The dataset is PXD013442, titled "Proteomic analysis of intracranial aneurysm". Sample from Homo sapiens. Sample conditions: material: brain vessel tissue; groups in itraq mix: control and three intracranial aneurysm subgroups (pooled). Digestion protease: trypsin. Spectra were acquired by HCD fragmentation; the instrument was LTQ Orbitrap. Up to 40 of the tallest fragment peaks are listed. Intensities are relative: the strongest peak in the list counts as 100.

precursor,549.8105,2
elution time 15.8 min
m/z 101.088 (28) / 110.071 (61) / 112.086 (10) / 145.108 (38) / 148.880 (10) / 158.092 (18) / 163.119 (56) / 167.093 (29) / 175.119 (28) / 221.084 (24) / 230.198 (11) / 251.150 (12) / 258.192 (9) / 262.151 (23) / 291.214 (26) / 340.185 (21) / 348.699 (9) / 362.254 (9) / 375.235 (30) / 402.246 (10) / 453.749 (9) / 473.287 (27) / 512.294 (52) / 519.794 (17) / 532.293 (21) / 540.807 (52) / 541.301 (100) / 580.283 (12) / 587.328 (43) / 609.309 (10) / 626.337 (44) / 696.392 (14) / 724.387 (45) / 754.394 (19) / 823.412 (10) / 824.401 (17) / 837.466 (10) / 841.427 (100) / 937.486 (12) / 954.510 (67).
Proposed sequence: [iTRAQ4plex]-LSQNHISR
Match confidence: near certain
Matched intensity: 69%
Bonds covered: 7 of 7
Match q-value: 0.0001
From protein: Prolargin (PRELP, P51888)
Position in protein: 178-185
Organism: Homo sapiens
Precursor neutral mass: 1097.606 Da
Peak annotations: 175.119 y1 | 262.151 y2 | 375.235 y3 | 512.294 y4 | 626.337 y5 | 754.394 y6 | 841.427 y7 | 258.192 b1 | 473.287 b3 | 587.328 b4 | 724.387 b5 | 837.466 b6 | 158.092 y1-NH3 | 609.309 y5-NH3 | 823.412 y7-H2O | 824.401 y7-NH3 | 453.749 b7-H2O^2 | 230.198 a1 | 696.392 a5 | 540.807 p-H2O^2 | 541.301 p-NH3^2 | 251.150 internal HI | 110.071 imm(H) | 112.086 imm(R-NH3) | 145.108 cleaved tag